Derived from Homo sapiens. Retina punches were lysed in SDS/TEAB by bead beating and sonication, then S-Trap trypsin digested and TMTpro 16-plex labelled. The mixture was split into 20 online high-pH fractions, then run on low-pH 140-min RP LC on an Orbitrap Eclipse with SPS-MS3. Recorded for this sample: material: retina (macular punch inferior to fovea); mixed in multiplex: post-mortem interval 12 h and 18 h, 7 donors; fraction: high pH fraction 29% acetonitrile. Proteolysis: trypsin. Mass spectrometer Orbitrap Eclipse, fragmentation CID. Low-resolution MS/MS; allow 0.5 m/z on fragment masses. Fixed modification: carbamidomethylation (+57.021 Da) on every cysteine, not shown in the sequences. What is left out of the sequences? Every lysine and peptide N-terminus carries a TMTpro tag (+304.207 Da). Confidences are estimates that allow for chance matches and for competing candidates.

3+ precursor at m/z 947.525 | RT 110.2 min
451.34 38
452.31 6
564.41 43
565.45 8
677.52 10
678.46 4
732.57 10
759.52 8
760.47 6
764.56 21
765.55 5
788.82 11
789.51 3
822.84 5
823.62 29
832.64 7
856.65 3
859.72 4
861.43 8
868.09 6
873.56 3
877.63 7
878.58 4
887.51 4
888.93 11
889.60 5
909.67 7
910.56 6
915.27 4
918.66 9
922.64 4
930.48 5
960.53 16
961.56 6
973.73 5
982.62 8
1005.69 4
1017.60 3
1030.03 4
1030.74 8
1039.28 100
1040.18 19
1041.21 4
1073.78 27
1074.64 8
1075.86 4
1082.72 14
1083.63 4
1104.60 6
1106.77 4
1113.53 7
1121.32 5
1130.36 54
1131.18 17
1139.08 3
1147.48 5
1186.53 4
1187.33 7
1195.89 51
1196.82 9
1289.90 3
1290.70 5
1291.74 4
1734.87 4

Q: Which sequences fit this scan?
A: ELENAVGSWTDDLTQLSLLK (confident, 99%)

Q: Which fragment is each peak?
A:
- y1, 451.34
- y1 iso1, 452.31
- y2, 564.41
- y2 iso1, 565.45
- y3, 677.52
- y3 iso1, 678.46
- y4, 764.56
- y4 iso1, 765.55
- b5, 861.43
- b13 2+, 868.09
- y5, 877.63
- y5 iso1, 878.58
- b14 2+, 918.66
- b6, 960.53
- b6 iso1, 961.56
- b15 2+, 982.62
- y6, 1005.69
- b7, 1017.60
- b16-H2O 2+, 1030.03
- b16 2+, 1039.28
- b17-H2O 2+, 1073.78
- b17 2+, 1082.72
- b8, 1104.60
- y7, 1106.77
- b18-H2O 2+, 1130.36
- b19 2+, 1195.89
- b9, 1290.70
- b9 iso1, 1291.74
- b13, 1734.87

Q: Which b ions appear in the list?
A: b5, b6, b7, b8, b9, b13, b14, b15, b16, b17 and b19.

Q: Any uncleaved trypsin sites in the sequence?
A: No.

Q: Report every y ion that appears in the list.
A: y1, y2, y3, y4, y5, y6 and y7.